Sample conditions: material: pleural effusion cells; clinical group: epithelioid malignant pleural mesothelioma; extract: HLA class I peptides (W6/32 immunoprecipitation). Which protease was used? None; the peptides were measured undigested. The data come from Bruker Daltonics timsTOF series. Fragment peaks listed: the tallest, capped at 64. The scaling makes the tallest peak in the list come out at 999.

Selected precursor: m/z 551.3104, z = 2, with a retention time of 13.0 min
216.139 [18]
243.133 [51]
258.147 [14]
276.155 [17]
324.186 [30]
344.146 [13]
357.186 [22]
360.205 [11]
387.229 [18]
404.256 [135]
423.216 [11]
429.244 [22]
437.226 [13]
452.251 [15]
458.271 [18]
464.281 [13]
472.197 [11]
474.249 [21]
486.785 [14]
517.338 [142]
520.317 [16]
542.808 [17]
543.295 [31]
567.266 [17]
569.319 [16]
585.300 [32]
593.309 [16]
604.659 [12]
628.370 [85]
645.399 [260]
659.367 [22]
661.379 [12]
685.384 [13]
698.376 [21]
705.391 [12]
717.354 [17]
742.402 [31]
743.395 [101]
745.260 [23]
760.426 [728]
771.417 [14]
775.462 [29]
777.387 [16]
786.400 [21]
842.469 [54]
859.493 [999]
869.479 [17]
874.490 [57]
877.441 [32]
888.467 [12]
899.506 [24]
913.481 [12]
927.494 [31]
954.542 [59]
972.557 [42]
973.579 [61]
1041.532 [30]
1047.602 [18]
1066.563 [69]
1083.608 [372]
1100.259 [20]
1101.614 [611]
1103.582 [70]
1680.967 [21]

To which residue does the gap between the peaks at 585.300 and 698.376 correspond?
Here the gap is 113.076, a match for leucine or isoleucine (L/I) with its residue mass of 113.084.

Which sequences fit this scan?
EIVDQIKTR
Probability correct: 99%

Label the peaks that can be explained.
{"243.133": "b2", "258.147": "y2-H2O", "276.155": "y2", "324.186": "b3-H2O", "387.229": "y3-NH3", "404.256": "y3", "486.785": "y8^2", "517.338": "y4", "542.808": "p-NH3^2", "567.266": "b5-H2O", "585.300": "b5", "628.370": "y5-NH3", "645.399": "y5", "698.376": "b6", "742.402": "y6-H2O", "743.395": "y6-NH3", "760.426": "y6", "842.469": "y7-NH3", "859.493": "y7", "899.506": "a8", "927.494": "b8", "954.542": "y8-H2O", "972.557": "y8", "1101.614": "p"}

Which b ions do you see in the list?
b2, b5, b6 and b8.